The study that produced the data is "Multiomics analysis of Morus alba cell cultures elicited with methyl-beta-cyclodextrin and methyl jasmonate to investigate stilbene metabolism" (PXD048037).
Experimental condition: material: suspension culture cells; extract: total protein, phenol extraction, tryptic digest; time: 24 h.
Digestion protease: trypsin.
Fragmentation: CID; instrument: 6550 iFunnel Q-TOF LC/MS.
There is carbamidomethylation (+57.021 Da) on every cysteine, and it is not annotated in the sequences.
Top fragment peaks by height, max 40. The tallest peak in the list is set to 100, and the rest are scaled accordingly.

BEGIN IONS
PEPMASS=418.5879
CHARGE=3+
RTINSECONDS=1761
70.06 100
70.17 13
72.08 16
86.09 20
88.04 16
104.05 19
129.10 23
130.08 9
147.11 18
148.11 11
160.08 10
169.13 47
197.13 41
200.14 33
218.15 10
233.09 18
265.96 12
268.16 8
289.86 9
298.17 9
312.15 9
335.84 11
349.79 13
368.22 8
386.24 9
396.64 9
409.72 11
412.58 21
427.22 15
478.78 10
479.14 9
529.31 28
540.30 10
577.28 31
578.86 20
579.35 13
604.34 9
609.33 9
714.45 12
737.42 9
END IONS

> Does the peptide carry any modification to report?
None.

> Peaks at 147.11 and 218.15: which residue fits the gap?
Delta = 71.04; match: alanine (A) (residue mass 71.04).

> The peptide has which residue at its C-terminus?
Lysine, K.

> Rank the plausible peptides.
{"PVTEITVKPAAK": "very strong, 99%"}

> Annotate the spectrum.
70.06 = imm(P); 72.08 = imm(V); 86.09 = imm(L/I); 129.10 = y1-H2O; 130.08 = y1-NH3; 147.11 = y1; 169.13 = a2; 197.13 = b2; 200.14 = y2-H2O; 218.15 = y2; 386.24 = y4; 412.58 = p-H2O³⁺; 427.22 = b4; 529.31 = y10²⁺; 540.30 = b5; 714.45 = y7

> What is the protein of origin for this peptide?
Patellin-3 (L484_008304, W9RNQ0, Morus notabilis), residues 531 to 542.

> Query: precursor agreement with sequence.
By calculation the m/z is 418.5870, which means an error of +2.2 ppm.